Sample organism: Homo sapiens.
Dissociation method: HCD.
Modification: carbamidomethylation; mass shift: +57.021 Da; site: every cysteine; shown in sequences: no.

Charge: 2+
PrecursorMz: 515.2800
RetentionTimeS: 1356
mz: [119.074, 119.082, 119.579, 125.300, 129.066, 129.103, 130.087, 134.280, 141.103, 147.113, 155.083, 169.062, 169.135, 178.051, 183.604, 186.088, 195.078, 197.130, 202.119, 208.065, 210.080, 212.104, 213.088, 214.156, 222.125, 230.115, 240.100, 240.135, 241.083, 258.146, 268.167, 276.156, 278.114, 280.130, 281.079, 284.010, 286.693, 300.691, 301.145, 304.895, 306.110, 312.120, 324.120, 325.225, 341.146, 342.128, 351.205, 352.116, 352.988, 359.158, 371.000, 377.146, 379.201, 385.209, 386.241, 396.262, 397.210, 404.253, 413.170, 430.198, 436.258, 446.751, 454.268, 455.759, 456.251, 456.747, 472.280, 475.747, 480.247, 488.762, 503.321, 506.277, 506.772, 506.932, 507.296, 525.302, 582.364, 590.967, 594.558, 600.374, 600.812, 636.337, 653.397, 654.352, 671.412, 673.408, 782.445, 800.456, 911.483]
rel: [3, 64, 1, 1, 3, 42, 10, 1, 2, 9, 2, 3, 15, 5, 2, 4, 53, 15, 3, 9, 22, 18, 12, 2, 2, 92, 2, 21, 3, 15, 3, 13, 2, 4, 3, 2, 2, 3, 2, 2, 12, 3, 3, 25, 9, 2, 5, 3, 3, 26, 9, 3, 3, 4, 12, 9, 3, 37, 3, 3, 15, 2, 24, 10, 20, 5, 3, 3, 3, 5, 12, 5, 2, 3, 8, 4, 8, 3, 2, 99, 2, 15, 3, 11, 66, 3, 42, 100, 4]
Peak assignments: {"y1": 147.113, "y2": 276.156, "y3": 404.253, "y4": 503.321, "y5": 600.374, "y5++": 300.691, "y6": 671.412, "y7": 800.456, "b2": 230.115, "b3": 359.158, "b4": 430.198, "y1-H2O": 129.103, "y1-NH3": 130.087, "y2-H2O": 258.146, "y3-H2O": 386.241, "y5-H2O": 582.364, "y6-H2O": 653.397, "y7-H2O": 782.445, "y8-NH3": 911.483, "y8-H2O++": 455.759, "y8-NH3++": 456.251, "b2-H2O": 212.104, "b2-NH3": 213.088, "b3-H2O": 341.146, "b3-NH3": 342.128, "b4-NH3": 413.170, "a2": 202.119, "precursor-H2O++": 506.277, "precursor-NH3++": 506.772, "int. PV-CO": 169.135, "int. PV": 197.130, "int. APV": 268.167, "int. PVK": 325.225, "int. APVK": 396.262, "int. EAPV": 397.210, "int. PVKE": 454.268}
Interpretation: TQEAPVKEK
Confidence in the match: 90%
Competing matches: none found
Chemical formula: C44H76N12O16
Cleavages seen: 7 of 8
From protein: Huntingtin-interacting protein 1-related protein (HIP1R, O75146)
Neutral mass: 1028.545 Da
Residues whose order the peaks leave open: T1-Q2